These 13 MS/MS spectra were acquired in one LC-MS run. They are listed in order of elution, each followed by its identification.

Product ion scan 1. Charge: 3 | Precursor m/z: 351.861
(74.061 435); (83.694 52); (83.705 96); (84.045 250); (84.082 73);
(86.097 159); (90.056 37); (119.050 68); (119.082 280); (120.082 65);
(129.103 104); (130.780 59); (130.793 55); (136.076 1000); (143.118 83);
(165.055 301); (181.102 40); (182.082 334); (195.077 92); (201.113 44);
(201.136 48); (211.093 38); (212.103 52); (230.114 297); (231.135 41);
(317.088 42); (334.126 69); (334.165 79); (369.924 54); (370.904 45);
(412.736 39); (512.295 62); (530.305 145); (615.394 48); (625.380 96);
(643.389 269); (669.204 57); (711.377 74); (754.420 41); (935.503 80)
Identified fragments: 74.061 [a1], 84.045 [imm. Q-17], 84.082 [imm. K-17], 86.097 [imm. L/I], 136.076 [imm. Y], 182.082 [y1], 212.103 [b2-18], 230.114 [b2], 412.736 [y7^2+], 711.377 [y6], 754.420 [b7-17], 935.503 [y8-17]
Matches: {"TQIKRGSTY": "90%"}
Residues the ladder does not order: T1-Q2, K4-T8

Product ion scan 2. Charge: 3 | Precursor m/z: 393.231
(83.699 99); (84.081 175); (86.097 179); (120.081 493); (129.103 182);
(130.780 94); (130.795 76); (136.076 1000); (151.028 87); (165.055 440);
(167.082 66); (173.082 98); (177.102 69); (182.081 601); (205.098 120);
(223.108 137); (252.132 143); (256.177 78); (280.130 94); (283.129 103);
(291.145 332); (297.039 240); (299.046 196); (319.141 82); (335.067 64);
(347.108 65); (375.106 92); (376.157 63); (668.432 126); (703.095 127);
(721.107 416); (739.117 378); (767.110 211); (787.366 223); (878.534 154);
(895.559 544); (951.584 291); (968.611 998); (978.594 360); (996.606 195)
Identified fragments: 84.081 [imm. K-17], 86.097 [imm. L/I], 136.076 [imm. Y], 182.081 [y1], 256.177 [b2], 283.129 [y2], 668.432 [b5], 878.534 [b7-17], 895.559 [b7], 968.611 [a8], 978.594 [b8-18], 996.606 [b8]
Matches: {"RVKQRINTY": "99%"}
Residues the ladder does not order: R1-V2, K3-R5, I6-N7

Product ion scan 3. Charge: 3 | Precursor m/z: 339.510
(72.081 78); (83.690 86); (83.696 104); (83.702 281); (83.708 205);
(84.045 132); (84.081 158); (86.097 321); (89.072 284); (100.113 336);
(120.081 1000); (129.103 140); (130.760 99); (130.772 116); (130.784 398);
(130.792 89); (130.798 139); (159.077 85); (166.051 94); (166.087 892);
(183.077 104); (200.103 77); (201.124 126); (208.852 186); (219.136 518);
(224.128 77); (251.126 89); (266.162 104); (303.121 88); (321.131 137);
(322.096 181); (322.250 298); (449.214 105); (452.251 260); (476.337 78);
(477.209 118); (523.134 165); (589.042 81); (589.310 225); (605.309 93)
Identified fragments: 84.045 [imm. Q-17], 84.081 [imm. K-17], 86.097 [imm. L/I], 120.081 [imm. F], 166.087 [y1], 183.077 [b2-17], 200.103 [b2], 452.251 [y4], 589.310 [y5]
Matches: {"AQDLHKSAF": "99%"}
Residues the ladder does not order: A1-Q2, D3-L4, K6-A8

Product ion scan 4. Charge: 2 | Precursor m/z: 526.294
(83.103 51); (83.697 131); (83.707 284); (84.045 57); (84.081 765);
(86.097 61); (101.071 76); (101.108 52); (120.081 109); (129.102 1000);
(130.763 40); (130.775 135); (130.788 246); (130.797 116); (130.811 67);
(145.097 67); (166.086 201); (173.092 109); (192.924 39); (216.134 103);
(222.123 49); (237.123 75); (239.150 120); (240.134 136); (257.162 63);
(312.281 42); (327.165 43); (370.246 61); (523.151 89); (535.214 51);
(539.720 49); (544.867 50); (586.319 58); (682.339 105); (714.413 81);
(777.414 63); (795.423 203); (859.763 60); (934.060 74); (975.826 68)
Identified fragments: 84.045 [imm. E-18], 84.081 [imm. K-17], 86.097 [imm. L/I], 101.071 [imm. Q], 101.108 [a1], 120.081 [imm. F], 166.086 [y1], 237.123 [y2], 239.150 [b2-18], 240.134 [b2-17], 257.162 [b2], 370.246 [b3], 586.319 [b5], 682.339 [y6], 714.413 [b6], 777.414 [y7-18], 795.423 [y7]
Matches: {"KQIESKTAF": "99%"}
Residues the ladder does not order: K1-Q2, E4-S5

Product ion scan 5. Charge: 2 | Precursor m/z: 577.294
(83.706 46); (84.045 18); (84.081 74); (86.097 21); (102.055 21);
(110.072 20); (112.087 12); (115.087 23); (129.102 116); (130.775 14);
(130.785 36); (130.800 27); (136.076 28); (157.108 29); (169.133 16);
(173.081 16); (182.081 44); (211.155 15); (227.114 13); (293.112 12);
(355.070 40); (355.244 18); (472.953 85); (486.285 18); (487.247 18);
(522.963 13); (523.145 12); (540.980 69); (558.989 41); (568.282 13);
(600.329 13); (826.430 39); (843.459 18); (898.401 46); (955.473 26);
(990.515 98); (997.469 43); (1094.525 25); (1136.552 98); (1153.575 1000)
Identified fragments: 84.045 [imm. E-18], 102.055 [imm. E], 112.087 [imm. R-17], 136.076 [imm. Y], 182.081 [y1], 293.112 [y2-18], 355.244 [b3], 486.285 [b4], 568.282 [precursor-18^2+], 600.329 [b5], 826.430 [b7-17], 843.459 [b7], 898.401 [y7], 955.473 [b8-17], 997.469 [y8], 1153.575 [precursor]
Matches: {"RVVMNSREY": "90%"}
Residues the ladder does not order: S6-R7

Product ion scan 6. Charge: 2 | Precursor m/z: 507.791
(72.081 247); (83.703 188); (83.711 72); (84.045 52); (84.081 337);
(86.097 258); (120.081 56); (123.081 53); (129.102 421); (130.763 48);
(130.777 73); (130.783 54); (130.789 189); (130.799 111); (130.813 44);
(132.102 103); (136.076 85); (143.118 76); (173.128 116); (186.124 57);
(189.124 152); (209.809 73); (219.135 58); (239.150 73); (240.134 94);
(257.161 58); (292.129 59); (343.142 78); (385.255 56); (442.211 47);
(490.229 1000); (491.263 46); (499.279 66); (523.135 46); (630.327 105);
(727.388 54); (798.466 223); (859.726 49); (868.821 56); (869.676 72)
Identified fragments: 72.081 [imm. V], 84.045 [imm. Q-17], 84.081 [imm. K-17], 86.097 [imm. L/I], 132.102 [y1], 189.124 [y2], 239.150 [b2-18], 240.134 [b2-17], 257.161 [b2], 343.142 [internal PMN], 385.255 [b3], 442.211 [internal PMNV], 499.279 [precursor-17^2+], 630.327 [y6], 727.388 [b6]
Matches: {"KQKPMNVGL": "99%"}
Residues the ladder does not order: K1-Q2, P4-N6

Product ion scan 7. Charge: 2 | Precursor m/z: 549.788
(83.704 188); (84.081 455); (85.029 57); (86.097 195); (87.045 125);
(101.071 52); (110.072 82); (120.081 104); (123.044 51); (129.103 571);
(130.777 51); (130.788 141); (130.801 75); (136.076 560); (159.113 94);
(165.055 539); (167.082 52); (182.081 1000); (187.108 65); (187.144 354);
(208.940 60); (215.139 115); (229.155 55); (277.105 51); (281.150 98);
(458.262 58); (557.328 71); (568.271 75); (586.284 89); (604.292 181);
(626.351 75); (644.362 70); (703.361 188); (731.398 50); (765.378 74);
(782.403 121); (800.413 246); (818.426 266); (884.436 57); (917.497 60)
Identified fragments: 84.081 [imm. K-17], 86.097 [imm. L/I], 136.076 [imm. Y], 159.113 [internal VS-28], 182.081 [y1], 187.108 [internal VS], 187.144 [a2], 215.139 [b2], 281.150 [y2], 458.262 [b4], 557.328 [b5], 626.351 [b6-18], 644.362 [b6], 731.398 [b7], 800.413 [b8-18], 818.426 [b8], 884.436 [y8], 917.497 [b9]
Matches: {"TIKDVSSSVY": "99%"}
Residues the ladder does not order: T1-I2, K3-D4

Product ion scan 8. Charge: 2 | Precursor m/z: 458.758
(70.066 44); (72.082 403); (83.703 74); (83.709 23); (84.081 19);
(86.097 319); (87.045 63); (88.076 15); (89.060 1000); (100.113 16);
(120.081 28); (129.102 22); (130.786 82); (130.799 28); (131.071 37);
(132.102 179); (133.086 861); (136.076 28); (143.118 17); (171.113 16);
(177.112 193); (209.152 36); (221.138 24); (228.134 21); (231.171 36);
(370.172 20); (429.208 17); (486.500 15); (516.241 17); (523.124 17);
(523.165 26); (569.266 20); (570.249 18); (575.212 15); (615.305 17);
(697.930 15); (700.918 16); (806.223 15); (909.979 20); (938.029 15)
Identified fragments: 72.082 [imm. V], 86.097 [imm. L/I], 132.102 [y1], 228.134 [b2], 231.171 [y2], 429.208 [b4], 516.241 [b5], 615.305 [b6]
Matches: {"VQNSSVAVL": "99%"}
Residues the ladder does not order: V1-Q2, N3-S4

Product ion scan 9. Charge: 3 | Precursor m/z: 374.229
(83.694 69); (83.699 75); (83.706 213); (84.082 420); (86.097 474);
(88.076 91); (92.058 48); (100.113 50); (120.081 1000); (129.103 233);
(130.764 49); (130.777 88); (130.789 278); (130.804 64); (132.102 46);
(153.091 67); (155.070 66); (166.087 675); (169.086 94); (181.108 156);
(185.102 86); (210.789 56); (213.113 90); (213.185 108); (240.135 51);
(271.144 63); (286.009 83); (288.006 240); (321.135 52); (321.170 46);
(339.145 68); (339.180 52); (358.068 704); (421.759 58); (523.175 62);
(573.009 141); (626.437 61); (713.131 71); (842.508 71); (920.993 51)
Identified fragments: 84.082 [imm. K-17], 86.097 [imm. L/I], 120.081 [imm. F], 166.087 [y1], 240.135 [b2-17], 421.759 [b7^2+], 626.437 [b5], 842.508 [b7]
Matches: {"KQKKISELF": "90%"}
Residues the ladder does not order: K1-I5, S6-E7

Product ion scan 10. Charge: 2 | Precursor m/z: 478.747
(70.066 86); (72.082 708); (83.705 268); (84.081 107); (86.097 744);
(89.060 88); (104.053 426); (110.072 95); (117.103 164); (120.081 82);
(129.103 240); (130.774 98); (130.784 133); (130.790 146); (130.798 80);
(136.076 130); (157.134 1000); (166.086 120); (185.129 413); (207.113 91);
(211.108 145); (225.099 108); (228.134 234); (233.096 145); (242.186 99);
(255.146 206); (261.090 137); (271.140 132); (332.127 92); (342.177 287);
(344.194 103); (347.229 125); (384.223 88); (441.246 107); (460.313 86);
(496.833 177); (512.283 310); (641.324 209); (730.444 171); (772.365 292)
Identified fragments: 72.082 [imm. V], 86.097 [imm. L/I], 104.053 [imm. M], 110.072 [imm. H], 157.134 [a2], 185.129 [b2], 225.099 [internal SH], 233.096 [internal ME-28], 255.146 [y2], 261.090 [internal ME], 332.127 [internal MEA], 342.177 [y3], 441.246 [y4], 512.283 [y5], 641.324 [y6], 772.365 [y7]
Matches: {"ALMEAVSHV": "99%"}
Residues the ladder does not order: A1-L2, H8-V9

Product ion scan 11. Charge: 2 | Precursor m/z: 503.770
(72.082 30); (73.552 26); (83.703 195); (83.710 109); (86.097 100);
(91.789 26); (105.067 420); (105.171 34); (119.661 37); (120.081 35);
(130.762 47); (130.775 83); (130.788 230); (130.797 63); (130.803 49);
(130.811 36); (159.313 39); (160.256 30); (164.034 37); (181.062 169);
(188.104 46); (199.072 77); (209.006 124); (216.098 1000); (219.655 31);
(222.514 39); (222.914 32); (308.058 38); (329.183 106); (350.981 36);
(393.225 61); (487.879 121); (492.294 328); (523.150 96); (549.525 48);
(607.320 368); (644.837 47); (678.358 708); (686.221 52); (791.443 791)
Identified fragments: 72.082 [imm. V], 86.097 [imm. L/I], 120.081 [imm. F], 188.104 [a2], 199.072 [b2-17], 216.098 [b2], 329.183 [b3], 393.225 [y3], 492.294 [y4], 607.320 [y5], 678.358 [y6], 791.443 [y7]
Matches: {"SQIADVARF": "99%"}
Residues the ladder does not order: S1-Q2, A7-F9

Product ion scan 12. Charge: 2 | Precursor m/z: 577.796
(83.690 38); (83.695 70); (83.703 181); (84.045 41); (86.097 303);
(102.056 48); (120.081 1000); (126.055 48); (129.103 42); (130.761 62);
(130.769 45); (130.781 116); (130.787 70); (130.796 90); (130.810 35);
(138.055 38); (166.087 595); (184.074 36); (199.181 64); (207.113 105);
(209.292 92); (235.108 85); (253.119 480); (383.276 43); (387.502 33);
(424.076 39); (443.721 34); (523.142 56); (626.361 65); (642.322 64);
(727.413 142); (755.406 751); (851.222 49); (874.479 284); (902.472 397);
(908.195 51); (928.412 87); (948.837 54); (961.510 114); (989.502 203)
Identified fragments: 84.045 [imm. E-18], 86.097 [imm. L/I], 102.056 [imm. E], 120.081 [imm. F], 166.087 [y1], 199.181 [a2], 235.108 [y2-18], 253.119 [y2], 383.276 [b3], 626.361 [b5], 727.413 [a6], 755.406 [b6], 874.479 [a7], 902.472 [b7], 928.412 [y7], 961.510 [a8], 989.502 [b8]
Matches: {"IIRENEFSF": "99%"}
Residues the ladder does not order: E4-N5

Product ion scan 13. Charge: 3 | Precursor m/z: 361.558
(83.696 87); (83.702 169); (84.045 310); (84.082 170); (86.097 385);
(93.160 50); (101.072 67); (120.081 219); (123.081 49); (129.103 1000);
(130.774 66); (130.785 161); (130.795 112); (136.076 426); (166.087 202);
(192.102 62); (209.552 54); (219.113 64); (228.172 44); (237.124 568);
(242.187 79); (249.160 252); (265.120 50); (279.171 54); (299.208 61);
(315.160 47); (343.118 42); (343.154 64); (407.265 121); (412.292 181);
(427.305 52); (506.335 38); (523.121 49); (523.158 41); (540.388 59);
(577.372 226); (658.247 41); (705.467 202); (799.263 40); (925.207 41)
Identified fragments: 84.082 [imm. K-17], 86.097 [imm. L/I], 120.081 [imm. F], 136.076 [imm. Y], 166.087 [y1], 228.172 [internal VK], 237.124 [a2], 242.187 [internal LK], 265.120 [b2], 279.171 [y2], 299.208 [internal KAV], 407.265 [y3], 412.292 [internal LKAV], 427.305 [internal KAVK], 506.335 [y4], 577.372 [y5], 705.467 [y6]
Matches: {"TYLKAVKLF": "99%"}
Residues the ladder does not order: T1-Y2

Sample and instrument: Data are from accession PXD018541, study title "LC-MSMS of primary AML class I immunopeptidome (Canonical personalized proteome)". The sample comes from Homo sapiens. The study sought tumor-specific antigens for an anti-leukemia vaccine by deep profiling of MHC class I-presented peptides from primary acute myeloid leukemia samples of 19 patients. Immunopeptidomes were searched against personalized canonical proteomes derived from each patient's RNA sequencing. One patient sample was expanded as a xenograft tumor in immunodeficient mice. About 98 million thawed leukemic blasts were snap-frozen. MHC class I peptides were immunopurified and analysed by label-free LC-MS/MS on a Q Exactive HF, mostly in two technical replicates per sample. Sample details: material: leukemic blasts; clinical group: acute myeloid leukemia; extract: MHC class I peptides. A protease was not used on the sample before the peptides were measured. Measured on Q Exactive HF.